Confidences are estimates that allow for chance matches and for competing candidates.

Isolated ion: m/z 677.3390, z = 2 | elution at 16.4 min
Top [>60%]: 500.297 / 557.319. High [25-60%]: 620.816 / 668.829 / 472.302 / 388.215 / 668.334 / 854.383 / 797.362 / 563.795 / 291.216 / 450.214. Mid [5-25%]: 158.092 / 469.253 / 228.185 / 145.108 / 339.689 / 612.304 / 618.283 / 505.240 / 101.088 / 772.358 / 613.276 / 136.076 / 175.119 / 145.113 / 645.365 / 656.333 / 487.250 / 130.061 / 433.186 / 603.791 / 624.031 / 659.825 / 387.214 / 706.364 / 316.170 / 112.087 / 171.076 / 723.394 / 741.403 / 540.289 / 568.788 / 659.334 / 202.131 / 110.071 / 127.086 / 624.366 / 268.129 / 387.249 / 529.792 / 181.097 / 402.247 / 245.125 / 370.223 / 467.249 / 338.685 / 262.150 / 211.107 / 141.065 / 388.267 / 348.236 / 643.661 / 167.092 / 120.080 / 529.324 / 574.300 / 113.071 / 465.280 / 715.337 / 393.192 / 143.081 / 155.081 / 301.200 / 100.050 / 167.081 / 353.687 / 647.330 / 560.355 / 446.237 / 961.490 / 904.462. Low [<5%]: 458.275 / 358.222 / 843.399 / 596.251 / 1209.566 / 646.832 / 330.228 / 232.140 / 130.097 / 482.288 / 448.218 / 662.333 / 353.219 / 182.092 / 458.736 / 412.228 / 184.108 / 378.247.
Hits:
1. [Acetyl]-ANK[iTRAQ4plex]GPSYGMSR, probability 99%
PTMs: acetylation on the N-terminus and an iTRAQ 4-plex tag on K3
Calculated monoisotopic mass: 1352.6629 Da
Protein's organism: Homo sapiens
Precursor neutral mass: 1352.663 Da
Order not fixed by the main ion series: P5-S6
Fragment matches: 500.297 b3 | 557.319 b4 | 620.816 y10^2+ | 668.829 parent-NH3^2+ | 472.302 a3 | 668.334 parent-H2O^2+ | 854.383 y8 | 797.362 y7 | 563.795 y9^2+ | 450.214 y4 | 158.092 y1-NH3 | 145.108 intact tag | 612.304 y10-NH3^2+ | 613.276 y5 | 136.076 immonium Y | 175.119 y1 | 433.186 y4-NH3 | 112.087 immonium R-NH3 | 723.394 b6-H2O | 741.403 b6 | 540.289 b4-NH3 | 127.086 int. GP-CO | 387.249 int. NK[iTRAQ4plex] | 245.125 y2-NH3 | 262.150 y2 | 529.324 a4 | 393.192 y3 | 155.081 int. GP | 961.490 b8 | 904.462 b7 | 596.251 y5-NH3 | 330.228 int. K[iTRAQ4plex]G | 482.288 b3-H2O

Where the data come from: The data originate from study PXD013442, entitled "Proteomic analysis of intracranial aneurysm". Source species: Homo sapiens. Recorded for this sample: material: brain vessel tissue; groups in itraq mix: control and three intracranial aneurysm subgroups (pooled). Digestion enzyme: trypsin. Spectra from LTQ Orbitrap, fragmentation method HCD.